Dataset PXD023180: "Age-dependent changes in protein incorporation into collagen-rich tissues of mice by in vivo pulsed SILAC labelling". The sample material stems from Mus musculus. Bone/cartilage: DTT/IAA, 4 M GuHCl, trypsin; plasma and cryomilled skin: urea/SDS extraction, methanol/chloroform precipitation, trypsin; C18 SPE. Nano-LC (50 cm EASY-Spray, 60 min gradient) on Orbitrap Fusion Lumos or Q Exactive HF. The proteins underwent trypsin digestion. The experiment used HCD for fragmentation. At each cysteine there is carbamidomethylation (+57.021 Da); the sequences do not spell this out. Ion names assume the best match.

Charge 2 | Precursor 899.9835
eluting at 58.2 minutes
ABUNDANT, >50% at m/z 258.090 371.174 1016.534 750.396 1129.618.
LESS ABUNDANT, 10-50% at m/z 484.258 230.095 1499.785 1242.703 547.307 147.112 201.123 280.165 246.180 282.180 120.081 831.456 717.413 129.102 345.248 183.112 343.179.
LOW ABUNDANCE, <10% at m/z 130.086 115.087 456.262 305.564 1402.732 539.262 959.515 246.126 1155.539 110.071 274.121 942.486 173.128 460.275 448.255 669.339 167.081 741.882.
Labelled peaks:
| m/z | ion |
|---|---|
| 129.102 | y1-H2O |
| 130.086 | y1-NH3 |
| 147.112 | y1 |
| 173.128 | a2 |
| 183.112 | b2-H2O |
| 201.123 | b2 |
| 230.095 | internal PC-CO |
| 246.126 | internal CI-CO |
| 246.180 | y2 |
| 258.090 | internal PC |
| 274.121 | internal CI |
| 282.180 | b3-H2O |
| 345.248 | y3 |
| 371.174 | internal PCI |
| 460.275 | y4 |
| 484.258 | internal PCIL |
| 539.262 | b5-H2O |
| 547.307 | y5 |
| 669.339 | internal PCILGQ |
| 717.413 | y7 |
| 741.882 | y14-NH3^2 |
| 750.396 | y14^2 |
| 831.456 | y8 |
| 942.486 | y9-NH3 |
| 959.515 | y9 |
| 1016.534 | y10 |
| 1129.618 | y11 |
| 1242.703 | y12 |
| 1402.732 | y13 |
| 1499.785 | y14 |
Call: LSVPCILGQNGISDVVK (prob. 0.90)
Modified residues: only the fixed ones; Elemental formula: C78H135N21O25S; Mass error: -7.5 ppm; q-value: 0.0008; Termini: one end was not made by the enzyme